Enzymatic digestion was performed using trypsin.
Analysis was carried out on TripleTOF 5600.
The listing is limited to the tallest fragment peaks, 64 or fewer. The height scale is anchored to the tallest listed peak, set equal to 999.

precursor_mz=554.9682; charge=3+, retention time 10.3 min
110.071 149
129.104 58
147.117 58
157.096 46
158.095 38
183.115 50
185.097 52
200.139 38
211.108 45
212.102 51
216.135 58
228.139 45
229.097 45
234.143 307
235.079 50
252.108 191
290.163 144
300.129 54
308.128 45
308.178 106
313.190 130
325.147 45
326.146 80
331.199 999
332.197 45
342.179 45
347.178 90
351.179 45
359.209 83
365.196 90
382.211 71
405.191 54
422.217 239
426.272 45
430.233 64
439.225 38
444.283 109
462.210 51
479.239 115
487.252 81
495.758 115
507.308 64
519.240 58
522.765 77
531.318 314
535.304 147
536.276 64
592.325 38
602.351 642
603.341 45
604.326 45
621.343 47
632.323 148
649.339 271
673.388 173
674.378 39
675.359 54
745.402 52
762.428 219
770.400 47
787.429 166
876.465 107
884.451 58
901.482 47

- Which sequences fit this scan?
  GIHNLNLNNAASIPSK
Conf.: high

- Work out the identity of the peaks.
  234.143: y2+, 331.199: y3+, 444.283: y4+, 531.318: y5+, 602.351: y6+, 673.388: y7+, 787.429: y8+, 901.482: y9+, 621.343: y12++, 308.178: b3+, 422.217: b4+, 535.304: b5+, 649.339: b6+, 762.428: b7+, 876.465: b8+, 495.758: b9++, 129.104: y1-H2O+, 216.135: y2-H2O+, 313.190: y3-H2O+, 157.096: y3-H2O++, 426.272: y4-H2O+, 770.400: y8-NH3+, 884.451: y9-NH3+, 290.163: b3-H2O+, 405.191: b4-NH3+, 632.323: b6-NH3+, 745.402: b7-NH3+, 430.233: b8-NH3++, 487.252: b9-NH3++, 522.765: b10-NH3++, 507.308: a5+, 252.108: internal HN, 300.129: internal NNA, 342.179: internal NLN, 365.196: internal IHN, 479.239: internal HNLN, 110.071: Imm-H

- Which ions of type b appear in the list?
  b3, b4, b5, b6, b7, b8 and b9.

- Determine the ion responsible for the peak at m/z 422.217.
  m/z 422.217 is b4+: the first 4 residues (GIHN), charge 1+.